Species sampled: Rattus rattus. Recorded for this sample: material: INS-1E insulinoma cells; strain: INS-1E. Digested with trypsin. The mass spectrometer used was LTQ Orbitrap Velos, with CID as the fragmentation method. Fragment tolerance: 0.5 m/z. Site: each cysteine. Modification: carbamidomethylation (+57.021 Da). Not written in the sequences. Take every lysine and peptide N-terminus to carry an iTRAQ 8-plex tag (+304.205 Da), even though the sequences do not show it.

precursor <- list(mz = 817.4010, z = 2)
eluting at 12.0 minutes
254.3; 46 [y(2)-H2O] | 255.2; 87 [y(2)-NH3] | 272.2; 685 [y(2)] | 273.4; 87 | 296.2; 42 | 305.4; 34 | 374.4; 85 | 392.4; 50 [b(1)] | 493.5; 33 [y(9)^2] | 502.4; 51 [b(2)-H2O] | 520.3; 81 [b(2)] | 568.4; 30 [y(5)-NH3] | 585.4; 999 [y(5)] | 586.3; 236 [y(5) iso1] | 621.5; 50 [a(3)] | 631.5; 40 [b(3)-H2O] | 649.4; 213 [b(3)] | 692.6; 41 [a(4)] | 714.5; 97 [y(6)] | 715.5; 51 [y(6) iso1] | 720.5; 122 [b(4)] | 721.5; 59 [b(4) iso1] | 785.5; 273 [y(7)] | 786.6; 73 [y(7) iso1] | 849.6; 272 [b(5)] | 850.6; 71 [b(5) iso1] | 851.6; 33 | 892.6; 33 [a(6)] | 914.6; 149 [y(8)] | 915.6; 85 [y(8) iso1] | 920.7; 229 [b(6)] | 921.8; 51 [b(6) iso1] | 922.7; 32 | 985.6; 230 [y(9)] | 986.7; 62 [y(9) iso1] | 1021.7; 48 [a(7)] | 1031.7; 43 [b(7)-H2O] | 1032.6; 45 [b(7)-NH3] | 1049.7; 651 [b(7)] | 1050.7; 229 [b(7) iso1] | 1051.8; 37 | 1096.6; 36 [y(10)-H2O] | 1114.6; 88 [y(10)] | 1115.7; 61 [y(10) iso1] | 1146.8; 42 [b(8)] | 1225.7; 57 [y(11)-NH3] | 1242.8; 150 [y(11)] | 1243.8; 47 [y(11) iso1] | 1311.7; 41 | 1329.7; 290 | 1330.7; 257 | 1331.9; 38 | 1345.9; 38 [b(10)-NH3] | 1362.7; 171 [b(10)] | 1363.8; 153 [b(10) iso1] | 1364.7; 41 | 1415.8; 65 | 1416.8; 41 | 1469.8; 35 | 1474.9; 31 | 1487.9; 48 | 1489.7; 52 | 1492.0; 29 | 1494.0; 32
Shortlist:
* SQEAEAEPSEPR (99%)
Molecular formula: C60[13C]7H108N19[15N]O27; Precursor error: -1.4 ppm; Matched intensity: 82%; Backbone bonds with an ion: 9 of 11; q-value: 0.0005; Source protein: Mannosidase beta like (Manbal, A0A8I5ZL12); Location: 90-101